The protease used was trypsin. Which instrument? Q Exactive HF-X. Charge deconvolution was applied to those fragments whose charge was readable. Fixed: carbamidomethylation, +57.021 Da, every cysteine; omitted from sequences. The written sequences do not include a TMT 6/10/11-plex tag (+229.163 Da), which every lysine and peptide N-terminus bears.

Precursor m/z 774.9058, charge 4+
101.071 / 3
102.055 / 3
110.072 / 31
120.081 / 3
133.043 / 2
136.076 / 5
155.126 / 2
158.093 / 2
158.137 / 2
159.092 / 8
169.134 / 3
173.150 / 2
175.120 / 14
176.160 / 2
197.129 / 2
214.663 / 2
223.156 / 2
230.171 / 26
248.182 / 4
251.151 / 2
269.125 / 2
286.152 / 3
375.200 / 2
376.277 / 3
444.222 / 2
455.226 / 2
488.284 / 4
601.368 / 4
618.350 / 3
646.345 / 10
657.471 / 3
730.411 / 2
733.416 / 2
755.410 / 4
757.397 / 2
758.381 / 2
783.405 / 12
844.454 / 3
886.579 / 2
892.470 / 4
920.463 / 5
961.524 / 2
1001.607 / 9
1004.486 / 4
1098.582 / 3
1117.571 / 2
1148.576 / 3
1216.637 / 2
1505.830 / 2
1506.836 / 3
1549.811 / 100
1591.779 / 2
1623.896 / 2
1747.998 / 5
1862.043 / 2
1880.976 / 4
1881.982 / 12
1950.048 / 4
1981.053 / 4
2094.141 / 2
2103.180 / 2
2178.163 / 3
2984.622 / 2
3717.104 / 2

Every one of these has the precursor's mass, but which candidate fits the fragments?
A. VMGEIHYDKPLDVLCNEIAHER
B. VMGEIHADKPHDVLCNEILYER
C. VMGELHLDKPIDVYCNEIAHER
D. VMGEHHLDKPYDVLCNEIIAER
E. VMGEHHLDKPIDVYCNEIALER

Result: D, VMGEHHLDKPYDVLCNEIIAER. Totals of matched b and y ions: 3 for A, 2 for B, 2 for C, 16 for D and 12 for E.

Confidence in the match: 99%
Interpreted peaks: 102.055: imm. E; 110.072: imm. H; 133.043: imm. C(cam); 136.076: imm. Y; 158.093: y(1)-NH3; 175.120: y(1); 230.171: tag ion; 286.152: y(2)-H2O; 375.200: y(3); 488.284: y(4); 601.368: y(5); 618.350: a(4); 646.345: b(4); 730.411: y(6); 755.410: a(5); 783.405: b(5); 844.454: y(7); 892.470: a(6); 920.463: b(6); 1004.486: y(8); 1117.571: y(9); 1148.576: b(8); 1216.637: y(10); 1505.830: b(9); 1506.836: b(9) isotope; 1591.779: y(13); 1880.976: b(12)